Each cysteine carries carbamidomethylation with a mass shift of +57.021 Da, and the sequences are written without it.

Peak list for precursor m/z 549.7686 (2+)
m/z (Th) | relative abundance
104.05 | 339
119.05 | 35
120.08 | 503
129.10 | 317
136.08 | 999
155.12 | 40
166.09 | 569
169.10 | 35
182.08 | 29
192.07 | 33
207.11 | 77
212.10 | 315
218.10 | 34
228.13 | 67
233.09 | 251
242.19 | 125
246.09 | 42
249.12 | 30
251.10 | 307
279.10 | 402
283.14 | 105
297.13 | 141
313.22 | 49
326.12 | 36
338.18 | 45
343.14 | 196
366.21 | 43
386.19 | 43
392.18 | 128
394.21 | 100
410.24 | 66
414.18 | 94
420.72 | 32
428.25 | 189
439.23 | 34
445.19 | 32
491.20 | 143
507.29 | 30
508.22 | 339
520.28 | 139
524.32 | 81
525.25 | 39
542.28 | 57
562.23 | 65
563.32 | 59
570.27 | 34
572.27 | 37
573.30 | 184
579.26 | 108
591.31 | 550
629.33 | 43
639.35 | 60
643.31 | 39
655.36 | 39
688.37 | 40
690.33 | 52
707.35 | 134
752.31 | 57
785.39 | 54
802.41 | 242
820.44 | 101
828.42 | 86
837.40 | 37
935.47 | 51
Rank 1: YDIKAPNMF
How sure: 99%
Mods: none
Formula: C51H75N11O14S
Calculated monoisotopic mass: 1097.5216 Da
Precursor mass error: +1.0 ppm
Bond coverage: 8 of 8
Protein match: Small ribosomal subunit protein eS1 (rps-3A, P48154)
Protein positions: 29-37
Taxon: Caenorhabditis elegans
Order not shown by the fragments: none
Marked peaks: y1+ at 166.09 | y2+ at 297.13 | y4+ at 508.22 | y5+ at 579.26 | y6+ at 707.35 | y7+ at 820.44 | y8+ at 935.47 | b2+ at 279.10 | b3+ at 392.18 | b4+ at 520.28 | b5+ at 591.31 | b6+ at 688.37 | b7+ at 802.41 | y4-NH3+ at 491.20 | y5-NH3+ at 562.23 | y6-NH3+ at 690.33 | b5-H2O+ at 573.30 | b7-NH3+ at 785.39 | a2+ at 251.10 | a5+ at 563.32 | internal AP at 169.10 | internal PN at 212.10 | internal NM-CO at 218.10 | internal IK at 242.19 | internal NM at 246.09 | internal APN at 283.14 | internal IKA at 313.22 | internal PNM at 343.14 | internal APNM at 414.18 | internal DIKA at 428.25 | Imm-M at 104.05 | Imm-F at 120.08 | Imm-Y at 136.08

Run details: The sample under study is from Caenorhabditis elegans. Conditions of this sample: strain: syp-4::ha(ie29); gfp::cosa-1(meIs8); genotype: HA-tagged SYP-4, GFP-tagged COSA-1; material: meiotic nuclei from germline; time: young adult (48 hours after L1); medium: peptone-enriched nematode growth medium with E. coli OP50; treatment: bait: anti-HA antibody (SYP-4::HA); extract: anti-HA immunoprecipitation, in-gel digestion. Enzyme: chymotrypsin.